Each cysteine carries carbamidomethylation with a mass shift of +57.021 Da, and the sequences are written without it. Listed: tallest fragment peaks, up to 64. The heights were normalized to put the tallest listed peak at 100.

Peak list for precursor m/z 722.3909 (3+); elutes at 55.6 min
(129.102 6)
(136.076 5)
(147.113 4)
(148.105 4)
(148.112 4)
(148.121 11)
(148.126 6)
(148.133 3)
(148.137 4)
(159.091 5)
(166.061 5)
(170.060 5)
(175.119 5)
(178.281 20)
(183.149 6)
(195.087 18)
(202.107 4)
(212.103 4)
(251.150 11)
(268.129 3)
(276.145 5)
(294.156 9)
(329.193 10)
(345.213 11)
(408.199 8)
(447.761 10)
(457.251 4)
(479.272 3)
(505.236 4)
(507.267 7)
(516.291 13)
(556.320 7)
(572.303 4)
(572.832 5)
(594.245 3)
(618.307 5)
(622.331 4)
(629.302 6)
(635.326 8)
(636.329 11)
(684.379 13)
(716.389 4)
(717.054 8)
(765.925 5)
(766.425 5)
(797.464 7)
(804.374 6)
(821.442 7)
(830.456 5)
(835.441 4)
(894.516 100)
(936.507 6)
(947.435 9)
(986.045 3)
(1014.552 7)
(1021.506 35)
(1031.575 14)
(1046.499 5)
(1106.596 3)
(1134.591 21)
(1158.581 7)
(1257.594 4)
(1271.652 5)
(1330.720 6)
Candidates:
- HGVNVQSIADIHPIQVQPGR (confident, 99%)
Formula: C94H153N31O28
Calculated monoisotopic mass: 2164.1501 Da
Precursor mass error: +0.3 ppm
Intensity explained: 68%
Bond coverage: 16 of 19
Protein: Phosphorylase b kinase regulatory subunit alpha, liver isoform (PHKA2, P46019)
Species: Homo sapiens
Assigned peaks:
894.516	y8
1021.506	b10
1134.591	b11
195.087	b2
1031.575	y9
516.291	y9++
684.379	y6
251.150	internal IH
636.329	b12++
329.193	y3
447.761	y8++
294.156	b3
635.326	b6
408.199	b4
556.320	y5
507.267	b5
1014.552	y19++
797.464	y7
821.442	y15-NH3++
936.507	y17++
1330.720	y12
766.425	y14++ isotope
175.119	y1
572.832	y10++
276.145	b3-H2O
1271.652	b12
765.925	y14++
716.389	p-H2O+++
457.251	y4
835.441	b8
479.272	a5
1106.596	a11
986.045	y18++

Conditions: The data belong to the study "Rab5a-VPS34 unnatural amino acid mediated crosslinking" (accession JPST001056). The sample analysed here came from Homo sapiens. Digestion enzyme: trypsin. The peptides were measured on Orbitrap Fusion Lumos.